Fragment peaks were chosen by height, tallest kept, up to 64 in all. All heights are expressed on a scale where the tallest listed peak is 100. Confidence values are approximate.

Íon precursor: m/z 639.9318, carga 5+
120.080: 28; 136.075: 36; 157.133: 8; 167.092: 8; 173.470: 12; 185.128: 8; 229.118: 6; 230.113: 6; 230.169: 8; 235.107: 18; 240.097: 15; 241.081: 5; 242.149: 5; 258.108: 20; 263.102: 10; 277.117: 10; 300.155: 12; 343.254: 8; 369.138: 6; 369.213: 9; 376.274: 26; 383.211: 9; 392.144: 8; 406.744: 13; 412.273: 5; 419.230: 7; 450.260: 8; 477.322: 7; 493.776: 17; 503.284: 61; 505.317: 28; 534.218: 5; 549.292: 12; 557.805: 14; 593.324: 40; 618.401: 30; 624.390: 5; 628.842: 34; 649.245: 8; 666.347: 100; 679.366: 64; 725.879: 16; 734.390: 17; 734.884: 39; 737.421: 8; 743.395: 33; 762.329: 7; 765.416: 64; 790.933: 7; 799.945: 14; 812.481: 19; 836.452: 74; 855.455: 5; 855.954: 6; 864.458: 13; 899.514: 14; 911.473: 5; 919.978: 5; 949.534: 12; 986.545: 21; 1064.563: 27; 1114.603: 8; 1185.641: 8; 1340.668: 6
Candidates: {"[TMT6plex]-LC[Carbamidomethyl]YVALDFEQEIQTAAQSSH[Carbamidomethyl]LEK[TMT6plex]": 0.90}
Elemental formula: C135[13C]8H225N33[15N]2O45S
Calculated monoisotopic mass: 3194.6324 Da
Precursor error: -3.0 ppm
Explained intensity: 91%
Bond coverage: 21 of 22
Neutral mass: 3194.623 Da
Residues the ladder does not order: F8-E9
Peak labels:
- b3, 666.35
- b5, 836.45
- b4, 765.42
- y10^2, 679.37
- b2, 503.28
- y8^2, 593.32
- y11-NH3^2, 734.88
- imm(Y), 136.08
- y9^2, 628.84
- y11^2, 743.40
- y3, 618.40
- y2, 505.32
- imm(F), 120.08
- b7, 1064.56
- y1, 376.27
- y6, 986.55
- int(EQ), 258.11
- y4, 812.48
- int(DF-CO), 235.11
- y11-H2O^2, 734.39
- y6^2, 493.78
- int(EQ-H2O), 240.10
- y7^2, 557.81
- y12^2, 799.95
- y5, 899.51
- y4^2, 406.74
- y13^2, 864.46
- int(ALD), 300.16
- b6, 949.53
- y7-NH3^2, 549.29
- int(FE), 277.12
- int(DF), 263.10
- int(AL-CO), 157.13
- y8, 1185.64
- int(AL), 185.13
- b1, 343.25
- int(DFE), 392.14
- y7, 1114.60
- y5^2, 450.26
- cleaved tag, 230.17
- a4, 737.42
- y12-H2O^2, 790.93
- y13-H2O^2 13C, 855.95
- int(LD), 229.12
- int(QT), 230.11
- b9, 1340.67
- int(FEQE), 534.22
- y14-NH3^2, 919.98
- y13-H2O^2, 855.46
- int(IQ), 242.15

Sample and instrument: Sample organism: Thermochaetoides thermophila. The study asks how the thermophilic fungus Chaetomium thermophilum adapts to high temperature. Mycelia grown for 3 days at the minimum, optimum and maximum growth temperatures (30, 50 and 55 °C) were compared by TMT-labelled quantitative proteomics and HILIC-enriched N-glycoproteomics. The sample: strain: CGMCC 3.17990; material: mycelium; medium: CCM medium; time: 3 days growth; temperature: 30, 50 and 55 °C mixed in one TMT set; fraction: 1. Digestion was done with trypsin. Acquired on Q Exactive Plus with HCD.